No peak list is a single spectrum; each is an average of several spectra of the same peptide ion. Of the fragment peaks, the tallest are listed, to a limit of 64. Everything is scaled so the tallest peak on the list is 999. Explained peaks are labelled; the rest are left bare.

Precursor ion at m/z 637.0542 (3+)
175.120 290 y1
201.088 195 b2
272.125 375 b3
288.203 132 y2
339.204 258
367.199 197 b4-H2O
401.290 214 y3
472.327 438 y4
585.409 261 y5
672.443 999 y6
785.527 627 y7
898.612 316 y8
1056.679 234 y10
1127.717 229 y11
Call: EAAIIGGGIASALLSLALLR
Chance of being right: 0.99
Mods: none
Calculated monoisotopic mass: 1908.1408 Da
Share of listed intensity explained: 95%
From protein: tRNA 5-methylaminomethyl-2-thiouridine biosynthesis bifunctional protein MnmC (mnmC, P77182)
Position in protein: 266-285
Species: Escherichia coli
Stretches of unproven order: E1-A2, I4-I9, S11-A12

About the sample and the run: Sampled organism(s): Escherichia coli. The data were collected using HCD fragmentation.